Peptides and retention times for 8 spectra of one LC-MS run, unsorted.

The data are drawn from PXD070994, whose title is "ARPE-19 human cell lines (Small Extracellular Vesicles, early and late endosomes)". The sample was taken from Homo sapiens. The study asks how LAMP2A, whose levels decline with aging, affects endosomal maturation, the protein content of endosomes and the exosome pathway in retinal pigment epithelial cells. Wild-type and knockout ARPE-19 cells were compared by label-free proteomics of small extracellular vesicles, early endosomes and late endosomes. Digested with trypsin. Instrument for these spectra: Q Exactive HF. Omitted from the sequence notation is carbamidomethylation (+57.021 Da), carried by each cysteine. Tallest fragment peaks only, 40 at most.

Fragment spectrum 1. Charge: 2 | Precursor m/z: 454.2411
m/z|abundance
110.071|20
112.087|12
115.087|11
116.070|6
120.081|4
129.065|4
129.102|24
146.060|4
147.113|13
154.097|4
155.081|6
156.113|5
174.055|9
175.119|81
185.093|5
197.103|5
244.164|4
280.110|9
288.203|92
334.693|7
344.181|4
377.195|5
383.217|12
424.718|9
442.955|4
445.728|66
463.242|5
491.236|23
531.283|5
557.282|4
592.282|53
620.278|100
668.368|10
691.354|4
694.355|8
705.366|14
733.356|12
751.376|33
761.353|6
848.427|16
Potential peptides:
  RGYNEIR (0.99)
Ions assigned: b5 at 620.278, y2 at 288.203, y1 at 175.119, parent-NH3++ at 445.728, a5 at 592.282, y6 at 751.376, b4 at 491.236, a6 at 705.366, b6 at 733.356, immonium R-NH3 at 112.087, y5 at 694.355, a4 at 463.242, b2-NH3 at 197.103, y4 at 531.283, b3 at 377.195
Retention time: 19.8 min

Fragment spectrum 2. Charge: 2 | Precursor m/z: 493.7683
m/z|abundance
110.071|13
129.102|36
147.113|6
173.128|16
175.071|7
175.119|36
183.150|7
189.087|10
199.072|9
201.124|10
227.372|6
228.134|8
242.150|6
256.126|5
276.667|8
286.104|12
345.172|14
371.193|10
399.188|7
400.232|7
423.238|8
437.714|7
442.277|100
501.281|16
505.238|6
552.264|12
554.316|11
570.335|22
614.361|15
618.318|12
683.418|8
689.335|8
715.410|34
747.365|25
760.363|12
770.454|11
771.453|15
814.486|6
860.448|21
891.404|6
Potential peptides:
  ESSLQPAVR (0.99)
Ions assigned: y4 at 442.277, y1 at 175.119, y5 at 570.335, b3-H2O at 286.104, y7 at 770.454, a2 at 189.087, b2-H2O at 199.072, y6 at 683.418, b4-H2O at 399.188
Retention time: 22.5 min

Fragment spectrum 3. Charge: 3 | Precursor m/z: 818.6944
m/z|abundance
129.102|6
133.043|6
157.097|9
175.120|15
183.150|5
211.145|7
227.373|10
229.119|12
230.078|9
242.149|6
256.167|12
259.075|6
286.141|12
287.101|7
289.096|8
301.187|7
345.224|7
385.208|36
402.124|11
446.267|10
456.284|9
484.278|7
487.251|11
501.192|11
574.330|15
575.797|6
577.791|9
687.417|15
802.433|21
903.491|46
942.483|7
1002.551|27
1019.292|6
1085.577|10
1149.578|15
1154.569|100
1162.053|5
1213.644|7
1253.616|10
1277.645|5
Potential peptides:
  DNGDVCQDCIQM[Oxidation]VTDIQTAVR (0.99)
Ions assigned: y8 at 903.491, y9 at 1002.551, y7 at 802.433, y6 at 687.417, y1 at 175.120, y10 at 1149.578, y5 at 574.330, b5 at 501.192, b4 at 402.124, y4 at 446.267, b2 at 230.078, b3 at 287.101, y3 at 345.224, y11-CH4SO at 1213.644, immonium C(cam) at 133.043, y11 at 1277.645
Retention time: 55.8 min

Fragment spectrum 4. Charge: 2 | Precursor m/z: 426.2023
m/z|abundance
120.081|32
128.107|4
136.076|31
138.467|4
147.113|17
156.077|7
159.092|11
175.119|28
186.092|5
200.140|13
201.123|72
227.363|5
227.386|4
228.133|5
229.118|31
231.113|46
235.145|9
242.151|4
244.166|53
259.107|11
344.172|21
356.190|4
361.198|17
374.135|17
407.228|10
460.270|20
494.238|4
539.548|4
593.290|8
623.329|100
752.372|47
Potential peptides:
  [Gln->pyro-Glu]-QFDAYPK (0.98)
Ions assigned: y2 at 244.166, a2 at 231.113, immonium F at 120.081, immonium Y at 136.076, y1 at 147.113, b3 at 374.135, b2 at 259.107, y3 at 407.228, y5 at 593.290
Retention time: 39.5 min

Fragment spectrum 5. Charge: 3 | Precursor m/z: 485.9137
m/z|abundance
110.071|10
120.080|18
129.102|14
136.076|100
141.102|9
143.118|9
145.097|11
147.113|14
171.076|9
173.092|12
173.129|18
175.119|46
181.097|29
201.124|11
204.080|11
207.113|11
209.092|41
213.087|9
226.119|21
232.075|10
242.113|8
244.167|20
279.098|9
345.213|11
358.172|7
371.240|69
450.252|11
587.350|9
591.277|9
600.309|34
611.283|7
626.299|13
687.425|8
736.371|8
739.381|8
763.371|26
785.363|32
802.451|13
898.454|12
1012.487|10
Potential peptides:
  LSTAANIGHMDTPK (0.99)
Ions assigned: y7 at 785.363, y2 at 244.167, a2 at 173.129, y1-H2O at 129.102, y1 at 147.113, y8 at 898.454, b2 at 201.124, y3 at 345.213, immonium H at 110.071, y9 at 1012.487, y5 at 591.277
Retention time: 29.4 min

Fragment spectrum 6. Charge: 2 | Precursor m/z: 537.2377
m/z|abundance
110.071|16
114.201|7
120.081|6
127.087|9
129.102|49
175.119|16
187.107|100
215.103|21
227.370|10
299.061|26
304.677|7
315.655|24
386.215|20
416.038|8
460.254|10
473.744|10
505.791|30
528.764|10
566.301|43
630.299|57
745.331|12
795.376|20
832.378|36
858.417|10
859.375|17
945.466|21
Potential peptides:
  DVNDPM[Oxidation]PNR (0.99)
Ions assigned: a2 at 187.107, y5 at 630.299, y5++ at 315.655, b2 at 215.103, y3 at 386.215, y7-CH4SO at 795.376, y7 at 859.375, y1 at 175.119, y6 at 745.331
Retention time: 17.3 min

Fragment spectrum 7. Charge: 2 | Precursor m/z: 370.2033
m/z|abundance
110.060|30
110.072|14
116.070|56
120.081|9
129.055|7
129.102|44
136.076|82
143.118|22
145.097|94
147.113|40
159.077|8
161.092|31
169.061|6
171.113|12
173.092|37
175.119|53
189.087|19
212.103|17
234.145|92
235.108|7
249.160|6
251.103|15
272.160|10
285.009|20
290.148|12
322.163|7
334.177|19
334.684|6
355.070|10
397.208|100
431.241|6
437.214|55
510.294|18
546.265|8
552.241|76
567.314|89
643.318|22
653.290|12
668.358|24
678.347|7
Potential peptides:
  ATGIYSK (0.99)
Ions assigned: y3 at 397.208, a2 at 145.097, y2 at 234.145, y5 at 567.314, immonium Y at 136.076, y1-H2O at 129.102, y1 at 147.113, b2 at 173.092, y6 at 668.358, int(GI-CO) at 143.118, int(GIY) at 334.177, y4 at 510.294, b3-H2O at 212.103, int(YS) at 251.103, int(GI) at 171.113, int(TGI) at 272.160, int(TG) at 159.077, y6++ at 334.684
Retention time: 19.3 min

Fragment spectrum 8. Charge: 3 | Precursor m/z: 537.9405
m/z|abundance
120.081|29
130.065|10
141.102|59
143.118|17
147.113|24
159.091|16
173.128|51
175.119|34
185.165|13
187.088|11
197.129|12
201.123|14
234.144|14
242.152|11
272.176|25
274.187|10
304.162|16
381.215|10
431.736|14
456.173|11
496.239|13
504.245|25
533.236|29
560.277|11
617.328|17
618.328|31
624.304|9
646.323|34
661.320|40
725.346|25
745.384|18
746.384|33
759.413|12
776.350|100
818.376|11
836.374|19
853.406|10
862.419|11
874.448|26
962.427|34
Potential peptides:
  KM[Oxidation]QELLQTQDFSK (0.99)
Ions assigned: b5 at 646.323, a5 at 618.328, b4 at 533.236, immonium F at 120.081, y6 at 725.346, y1 at 147.113, y7-NH3 at 836.374, y2 at 234.144, y4 at 496.239, b6 at 759.413, y7 at 853.406, y3 at 381.215, y5 at 624.304
Retention time: 34.6 min